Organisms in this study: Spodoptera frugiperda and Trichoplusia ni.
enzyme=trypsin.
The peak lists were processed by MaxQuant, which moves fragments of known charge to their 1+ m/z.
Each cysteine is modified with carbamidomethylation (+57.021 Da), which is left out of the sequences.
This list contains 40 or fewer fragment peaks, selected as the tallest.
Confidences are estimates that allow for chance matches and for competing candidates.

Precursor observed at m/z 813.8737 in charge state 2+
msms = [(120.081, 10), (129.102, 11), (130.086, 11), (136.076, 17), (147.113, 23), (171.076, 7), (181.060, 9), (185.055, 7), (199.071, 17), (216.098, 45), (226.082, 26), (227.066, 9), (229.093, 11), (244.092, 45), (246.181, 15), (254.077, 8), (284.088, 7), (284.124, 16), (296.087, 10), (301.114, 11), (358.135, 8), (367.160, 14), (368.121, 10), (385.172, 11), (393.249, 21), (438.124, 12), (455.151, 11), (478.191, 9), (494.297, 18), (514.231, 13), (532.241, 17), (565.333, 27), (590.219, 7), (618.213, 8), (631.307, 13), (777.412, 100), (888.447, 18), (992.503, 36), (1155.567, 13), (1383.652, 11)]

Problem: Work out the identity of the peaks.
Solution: y7 (777.412); b2 (244.092); a2 (216.098); y9 (992.503); y5 (565.333); b2-H2O (226.082); y1 (147.113); y3 (393.249); y4 (494.297); y8-NH3 (888.447); Imm-Y (136.076); internal PDATF (532.241); internal PDA (284.124); y2 (246.181); internal PDATFV (631.307); y10 (1155.567); y13 (1383.652); internal PDAT (385.172); internal GGN (229.093); y1-NH3 (130.086); b3 (301.114); b5-NH3 (455.151); y1-H2O (129.102); Imm-F (120.081); b2-NH3 (227.066); b6-NH3 (618.213); b4 (358.135); b3-NH3 (284.088)

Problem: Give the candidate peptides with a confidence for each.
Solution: NEGGNYSQPDATFVK
ID confidence: 0.99

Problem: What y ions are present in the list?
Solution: y1, y2, y3, y4, y5, y7, y9, y10 and y13.

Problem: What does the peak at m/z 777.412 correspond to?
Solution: You are looking at y7 at m/z 777.412, which corresponds to the last 7 residues (PDATFVK), charge 1+.

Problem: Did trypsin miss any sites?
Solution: Missed sites: 0.